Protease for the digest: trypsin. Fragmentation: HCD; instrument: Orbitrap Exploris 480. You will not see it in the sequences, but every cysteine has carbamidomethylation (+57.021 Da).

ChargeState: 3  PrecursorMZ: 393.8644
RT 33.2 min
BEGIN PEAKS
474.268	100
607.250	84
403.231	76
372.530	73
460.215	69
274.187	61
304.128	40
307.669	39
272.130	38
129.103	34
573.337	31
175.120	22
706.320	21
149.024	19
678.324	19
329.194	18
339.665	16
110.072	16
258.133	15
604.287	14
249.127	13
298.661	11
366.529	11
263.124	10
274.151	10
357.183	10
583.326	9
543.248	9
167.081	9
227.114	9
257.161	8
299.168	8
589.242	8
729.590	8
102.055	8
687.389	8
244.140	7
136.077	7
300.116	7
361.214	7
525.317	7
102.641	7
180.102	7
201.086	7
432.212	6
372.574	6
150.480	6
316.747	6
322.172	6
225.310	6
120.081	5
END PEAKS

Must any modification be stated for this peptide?
Yes, the peptide has oxidation on M5.

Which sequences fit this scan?
  SRSEM[+15.9949]VAEVR (0.99)

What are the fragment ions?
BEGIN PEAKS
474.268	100 y4
607.250	84 b5
403.231	76 y3
372.530	73 parent-CH4SO(3+)
460.215	69 b4
274.187	61 y2
304.128	40 b5(2+)
307.669	39 ?
272.130	38 ?
129.103	34 ?
573.337	31 y5
175.120	22 y1
706.320	21 b6
149.024	19 ?
678.324	19 a6
329.194	18 ?
339.665	16 ?
110.072	16 ?
258.133	15 ?
604.287	14 ?
249.127	13 ?
298.661	11 ?
366.529	11 ?
263.124	10 ?
274.151	10 ?
357.183	10 ?
583.326	9 ?
543.248	9 ?
167.081	9 ?
227.114	9 b2-NH3
257.161	8 y2-NH3
299.168	8 ?
589.242	8 b5-H2O
729.590	8 ?
102.055	8 imm E
687.389	8 ?
244.140	7 b2
136.077	7 ?
300.116	7 ?
361.214	7 ?
525.317	7 ?
102.641	7 ?
180.102	7 ?
201.086	7 int(AE)
432.212	6 ?
372.574	6 ?
150.480	6 ?
316.747	6 ?
322.172	6 ?
225.310	6 ?
120.081	5 ?
END PEAKS

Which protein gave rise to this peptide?
AcrB/AcrD/AcrF family protein (DWW10_07395, A0A412YDH4, Bacteroides intestinalis), residues 639 to 648 (shared; other genes: 6).

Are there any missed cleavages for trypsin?
The enzyme failed to cut after R2, giving a count of 1.

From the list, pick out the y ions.
y1, y2, y3, y4 and y5.

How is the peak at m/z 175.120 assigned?
The peak at m/z 175.120 is y1: the last residue (R), charge 1+.